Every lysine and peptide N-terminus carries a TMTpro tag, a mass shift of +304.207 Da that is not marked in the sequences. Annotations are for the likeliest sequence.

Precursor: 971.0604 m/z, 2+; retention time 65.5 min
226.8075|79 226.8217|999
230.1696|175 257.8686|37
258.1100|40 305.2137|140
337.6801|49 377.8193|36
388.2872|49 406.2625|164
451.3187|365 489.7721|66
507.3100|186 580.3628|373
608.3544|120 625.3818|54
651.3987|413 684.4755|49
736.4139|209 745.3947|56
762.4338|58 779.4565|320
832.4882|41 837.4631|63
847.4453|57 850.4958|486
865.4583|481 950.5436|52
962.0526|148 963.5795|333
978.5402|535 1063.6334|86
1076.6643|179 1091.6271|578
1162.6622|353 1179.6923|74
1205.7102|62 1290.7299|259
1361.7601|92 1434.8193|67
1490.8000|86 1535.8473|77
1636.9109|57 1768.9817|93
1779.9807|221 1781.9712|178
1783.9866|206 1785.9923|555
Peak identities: 451.3187 [y1], 580.3628 [y2], 651.3987 [y3], 779.4565 [y4], 850.4958 [y5], 963.5795 [y6], 1076.6643 [y7], 1205.7102 [y8], 1434.8193 [y10], 1535.8473 [y11], 406.2625 [b1], 507.3100 [b2], 608.3544 [b3], 736.4139 [b4], 865.4583 [b5], 978.5402 [b6], 1091.6271 [b7], 1162.6622 [b8], 1290.7299 [b9], 1361.7601 [b10], 1490.8000 [b11], 762.4338 [y4-NH3], 832.4882 [y5-H2O], 847.4453 [b5-H2O], 837.4631 [a5], 950.5436 [a6], 1063.6334 [a7], 962.0526 [precursor-H2O 2+], 258.1100 [int. QE], 305.2137 [cleaved tag]
Interpretation: TTTQELLAQAEK
Probability: 0.99
PTMs: only the fixed ones | Theoretical neutral mass: 1940.1076 Da | Precursor mass error: -0.7 ppm | Backbone bonds with an ion: 11 of 11 | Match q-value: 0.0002 | Order not fixed by the main ion series: none

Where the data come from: Protein digestion was performed with trypsin. For these measurements the instrument was Orbitrap Fusion Lumos.